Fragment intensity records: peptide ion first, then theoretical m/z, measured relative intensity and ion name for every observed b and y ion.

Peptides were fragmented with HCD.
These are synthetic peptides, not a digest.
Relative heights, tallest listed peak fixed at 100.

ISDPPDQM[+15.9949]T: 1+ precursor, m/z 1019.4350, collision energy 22
267.1009 1 y2
316.1503 1 b3
395.1595 5 y3
413.2031 1 b4
510.1864 1 y4
510.2558 1 b5
607.2392 7 y5
625.2828 2 b6
704.2920 100 y6
753.3414 13 b7
819.3189 25 y7
900.3768 14 b8
906.3510 2 y8

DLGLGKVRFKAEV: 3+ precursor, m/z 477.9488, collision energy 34
118.0863 10 y1
229.1183 53 b2
247.1288 3 y2
286.1397 19 b3
318.1660 3 y3
375.2189 1 y6++
399.2238 1 b4
420.2585 1 b8++
424.7531 1 y7++
446.2609 2 y4
488.8005 4 y8++
517.3113 36 y9++
557.8402 1 b10++
573.8533 12 y10++
593.3588 7 b11++
602.3641 100 y11++
657.8801 2 b12++
658.9061 2 y12++
683.4086 1 b7
749.4304 3 y6
848.4988 5 y7
976.5938 1 y8
1033.6152 1 y9

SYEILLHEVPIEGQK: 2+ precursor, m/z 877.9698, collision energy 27
147.1128 13 y1
251.1026 17 b2
275.1714 5 y2
332.1928 37 y3
380.1452 48 b3
461.2354 20 y4
493.2293 46 b4
518.7747 17 y9++
574.3195 3 y5
575.3168 12 y10++
606.3134 41 b5
631.8588 18 y11++
671.3723 94 y6
688.4008 21 y12++
719.3974 18 b6
752.9221 18 y13++
770.4407 30 y7
834.4538 3 y14++
856.4564 23 b7
899.4833 49 y8
985.4989 36 b8
1036.5422 100 y9
1084.5674 79 b9
1149.6262 50 y10
1181.6201 3 b10
1262.7103 24 y11
1294.7042 13 b11
1375.7944 4 y12
1423.7467 17 b12
1480.7682 5 b13
1504.8369 3 y13
1608.8268 8 b14

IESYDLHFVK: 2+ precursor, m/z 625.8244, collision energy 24
147.1128 9 y1
243.1339 66 b2
246.1812 5 y2
330.1660 10 b3
393.2496 8 y3
461.2451 1 y7++
493.2293 1 b4
503.2375 1 b8++
504.7611 36 y8++
530.3085 8 y4
552.7717 1 b9++
569.2824 24 y9++
608.2562 4 b5
643.3926 8 y5
721.3403 1 b6
758.4196 14 y6
858.3992 5 b7
921.4828 13 y7
1005.4677 5 b8
1008.5149 100 y8
1104.5360 8 b9
1137.5575 19 y9

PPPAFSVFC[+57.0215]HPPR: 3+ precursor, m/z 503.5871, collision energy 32
175.1190 19 y1
185.1159 6 y3++
195.1128 16 b2
253.6453 10 y4++
272.1717 8 y2
333.6606 5 y5++
363.2027 4 b4
369.2245 100 y3
407.1949 8 y6++
456.7291 4 y7++
500.2451 11 y8++
506.2834 25 y4
510.2711 6 b5
570.7684 3 b10++
573.7793 23 y9++
597.3031 6 b6
609.2979 22 y10++
657.8242 93 y11++
666.3140 22 y5
696.3715 9 b7
706.3506 60 y12++
813.3824 19 y6
843.4399 4 b8
912.4509 7 y7
999.4829 9 y8
1003.4706 4 b9
1146.5513 6 y9
1217.5884 2 y10

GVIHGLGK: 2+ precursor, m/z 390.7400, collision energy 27
147.1128 13 y1
157.0972 29 b2
204.1343 23 y2
256.1530 44 y5++
270.1812 5 b3
312.6950 94 y6++
317.2183 10 y3
317.6872 1 b7++
362.2292 12 y7++
374.2398 79 y4
407.2401 11 b4
464.2616 9 b5
511.2987 100 y5
577.3456 9 b6
624.3828 69 y6
634.3671 10 b7
723.4512 1 y7

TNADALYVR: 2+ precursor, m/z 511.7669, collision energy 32
175.1190 16 y1
216.0979 57 b2
274.1874 8 y2
287.1350 8 b3
402.1619 3 b4
437.2507 38 y3
473.1991 1 b5
550.3348 42 y4
586.2831 1 b6
621.3719 92 y5
736.3988 70 y6
807.4359 100 y7
921.4789 11 y8

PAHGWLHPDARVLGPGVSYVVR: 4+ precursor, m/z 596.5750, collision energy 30
169.0972 28 b2
175.1190 15 y1
274.1874 3 y2
275.1320 5 b5++
306.1561 7 b3
373.2558 9 y3
390.2242 3 y7++
400.2036 20 b7++
438.7505 8 y8++
467.2613 3 y9++
503.2687 3 b14+++
528.9667 37 y15+++
536.3191 10 y4
549.2568 7 b5
574.6530 13 y16+++
587.6497 6 b17+++
612.3477 4 y17+++
616.6603 4 b18+++
623.3511 34 y5
662.3409 23 b6
674.3741 6 y18+++
686.9066 49 y13++
693.3813 31 y19+++
739.0676 42 y20+++
744.4201 12 y14++
754.3995 6 b14++
762.7466 18 y21+++
779.4410 8 y7
792.9465 100 y15++
799.3998 15 b7
831.4366 10 b16++
861.4759 14 y16++
1011.0576 4 y18++
1039.5684 5 y19++

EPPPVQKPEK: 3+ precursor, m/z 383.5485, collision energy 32
147.1128 19 y1
187.1077 1 y3++
227.1026 10 b2
276.1554 4 y2
364.7187 5 y6++
373.2082 53 y3
388.7187 3 b7++
413.2451 100 y7++
461.7715 86 y8++
501.3031 15 y4
510.2979 1 y9++
629.3617 33 y5
728.4301 32 y6
776.4301 10 b7
825.4828 47 y7

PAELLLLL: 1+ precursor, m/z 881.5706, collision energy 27
169.0972 6 b2
245.1860 4 y2
298.1397 39 b3
358.2700 2 y3
411.2238 60 b4
471.3541 1 y4
524.3079 78 b5
584.4382 1 y5
637.3920 100 b6
750.4760 30 b7

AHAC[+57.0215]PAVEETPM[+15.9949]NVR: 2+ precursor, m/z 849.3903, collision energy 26
209.1033 70 b2
280.1404 67 b3
440.1711 100 b4
709.8238 21 y12++
836.3719 13 b8
991.4513 29 y8
1066.4623 13 b10
1258.6096 86 y11
1310.5504 17 b12
1418.6403 32 y12
1489.6774 26 y13